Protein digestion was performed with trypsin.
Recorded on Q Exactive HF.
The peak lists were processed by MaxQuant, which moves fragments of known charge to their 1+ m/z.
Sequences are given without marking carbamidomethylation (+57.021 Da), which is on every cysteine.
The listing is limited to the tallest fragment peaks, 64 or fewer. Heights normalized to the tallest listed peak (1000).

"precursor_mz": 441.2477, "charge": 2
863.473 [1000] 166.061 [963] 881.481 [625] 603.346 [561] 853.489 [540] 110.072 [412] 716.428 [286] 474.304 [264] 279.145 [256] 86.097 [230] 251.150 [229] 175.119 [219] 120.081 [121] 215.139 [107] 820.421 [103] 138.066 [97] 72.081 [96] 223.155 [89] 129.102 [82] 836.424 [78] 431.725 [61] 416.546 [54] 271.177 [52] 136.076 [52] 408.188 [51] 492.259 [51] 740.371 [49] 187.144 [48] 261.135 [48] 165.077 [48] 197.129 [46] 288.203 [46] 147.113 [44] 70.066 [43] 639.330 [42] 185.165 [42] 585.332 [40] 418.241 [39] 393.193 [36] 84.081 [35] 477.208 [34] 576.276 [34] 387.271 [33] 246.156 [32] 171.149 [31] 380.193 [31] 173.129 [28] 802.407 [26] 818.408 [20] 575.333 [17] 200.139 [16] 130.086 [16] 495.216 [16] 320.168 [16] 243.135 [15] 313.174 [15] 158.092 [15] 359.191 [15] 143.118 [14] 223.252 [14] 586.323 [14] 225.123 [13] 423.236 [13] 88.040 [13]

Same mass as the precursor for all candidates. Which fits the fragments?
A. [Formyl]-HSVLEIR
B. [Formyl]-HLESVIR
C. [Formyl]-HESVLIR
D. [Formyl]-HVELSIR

Pick B, [Formyl]-HLESVIR. b and y ions matched to peaks: 4 for A, 10 for B, 4 for C and 4 for D.

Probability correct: 90%
Explained peaks:
175.119,y1+ +R
288.203,y2+ +I
387.271,y3+ +V
474.304,y4+ +S
603.346,y5+ +E
716.428,y6+ +L
166.061,b1+ +[Formyl]-H
279.145,b2+ +L
408.188,b3+ +E
495.216,b4+ +S
158.092,y1-NH3+
271.177,y2-NH3+
585.332,y5-H2O+
586.323,y5-NH3+
261.135,b2-H2O+
477.208,b4-H2O+
576.276,b5-H2O+
138.066,a1+
251.150,a2+
380.193,a3+
881.481,parent+
215.139,int. LE-CO
225.123,int. LE-H2O
243.135,int. LE
72.081,immonium V
86.097,immonium L/I
110.072,immonium H